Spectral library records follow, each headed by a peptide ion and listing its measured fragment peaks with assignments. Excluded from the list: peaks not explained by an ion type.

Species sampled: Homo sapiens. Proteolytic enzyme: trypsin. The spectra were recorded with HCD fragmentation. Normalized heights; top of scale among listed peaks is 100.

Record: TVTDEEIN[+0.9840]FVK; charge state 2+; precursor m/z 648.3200
> 129.102,6 <y1-H2O>
> 130.086,3 <y1-NH3>
> 147.113,6 <y1>
> 173.129,100 <a2>
> 201.123,40 <b2>
> 302.171,8 <b3>
> 879.446,8 <y7>
> 994.471,15 <y8>
> 1095.518,61 <y9>
Estimated confidence: strong

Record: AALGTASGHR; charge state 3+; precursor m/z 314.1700
> 110.072,11 <imm H>
> 115.087,100 <a2>
> 131.082,18 <GT-CO internal>
> 141.066,12 <GT-H2O internal>
> 143.082,45 <b2>
> 143.118,9 <LG-CO internal>
> 145.097,11 <TA-CO internal>
> 157.134,37 <AL-CO internal>
> 159.077,22 <GT internal>
> 171.113,19 <LG internal>
> 173.092,9 <TA internal>
> 175.119,50 <y1>
> 185.128,11 <AL internal>
> 264.138,12 <y5^2+>
> 305.657,9 <y6-H2O^2+>
> 312.178,8 <y2>
> 334.167,21 <y7-H2O^2+>
> 343.172,15 <y7^2+>
> 369.199,27 <y3>
> 456.231,89 <y4>
> 527.268,85 <y5>
> 628.316,25 <y6>
> 667.327,15 <y7-H2O>
> 685.338,85 <y7>
Estimated confidence: very strong

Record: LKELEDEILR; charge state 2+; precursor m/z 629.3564
> 175.120,31 <y1>
> 242.186,21 <b2>
> 271.177,7 <y2-NH3>
> 288.204,6 <y2>
> 371.230,23 <b3>
> 401.288,14 <y3>
> 530.329,34 <y4>
> 572.815,13 <y9^2+>
> 645.358,22 <y5>
> 774.401,34 <y6>
> 887.484,52 <y7>
> 998.519,23 <y8-H2O>
> 1016.528,100 <y8>
Estimated confidence: very strong

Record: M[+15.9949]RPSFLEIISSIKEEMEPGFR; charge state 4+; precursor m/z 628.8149
> 120.080,31 <imm F>
> 175.117,12 <y1>
> 238.632,20 <y4^2+>
> 243.132,9 <LE internal>
> 374.691,7 <b6^2+>
> 379.205,15 <y3>
> 439.212,17 <b7^2+>
> 459.232,12 <y4-NH3>
> 476.257,100 <y4>
> 561.761,19 <y9^2+>
> 605.303,10 <y5>
> 635.292,32 <b5>
> 705.333,29 <y12^2+>
> 736.338,14 <y6>
> 748.374,23 <b6>
> 761.878,23 <y13^2+>
> 813.413,18 <b7-CH4SO>
> 865.379,19 <y7>
> 877.416,63 <b7>
> 990.497,24 <b8>
> 994.424,35 <y8>
> 1122.511,16 <y9>
Estimated confidence: very strong

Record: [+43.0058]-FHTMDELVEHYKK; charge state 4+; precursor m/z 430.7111
> 110.072,57 <imm H>
> 120.082,37 <imm F>
> 129.103,69 <y1-H2O>
> 130.087,27 <y1-NH3>
> 147.114,35 <y1>
> 217.083,25 <DE-CO internal>
> 245.078,46 <DE internal>
> 267.110,27 <EH internal>
> 292.167,24 <YK internal>
> 301.131,29 <HY internal>
> 328.142,58 <b2>
> 343.686,39 <y5-H2O^2+>
> 366.180,25 <VEH internal>
> 402.227,100 <y6^2+>
> 411.178,35 <b3-H2O>
> 438.273,40 <y3>
> 458.769,55 <y7^2+>
> 514.286,37 <y8-H2O^2+>
> 575.333,56 <y4>
> 580.803,29 <y9^2+>
> 675.257,48 <b5>
> 704.376,78 <y5>
> 803.446,43 <y6>
> 804.303,26 <b6>
Estimated confidence: very strong

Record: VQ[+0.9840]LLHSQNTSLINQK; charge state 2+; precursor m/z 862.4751
> 110.071,88 <imm H>
> 129.102,34 <y1-H2O>
> 130.086,22 <y1-NH3>
> 147.113,36 <y1>
> 201.123,20 <a2>
> 225.098,15 <HS internal>
> 228.134,35 <IN internal>
> 229.118,100 <b2>
> 243.109,23 <QN internal>
> 251.150,13 <LH internal>
> 257.161,19 <y2-H2O>
> 258.145,53 <y2-NH3>
> 275.171,26 <y2>
> 341.218,20 <LIN internal>
> 342.202,66 <b3>
> 372.188,33 <y3-NH3>
> 389.214,77 <y3>
> 502.298,28 <y4>
> 564.350,23 <a5>
> 592.345,33 <b5>
> 626.820,13 <y11-NH3^2+>
> 635.331,31 <y11^2+>
> 679.377,18 <b6>
> 702.416,13 <y6>
> 917.507,13 <y8>
> 1091.547,27 <b10-H2O>
> 1109.559,19 <b10>
> 1132.594,46 <y10>
> 1204.631,28 <b11-H2O>
> 1222.644,21 <b11>
> 1269.654,27 <y11>
Estimated confidence: very strong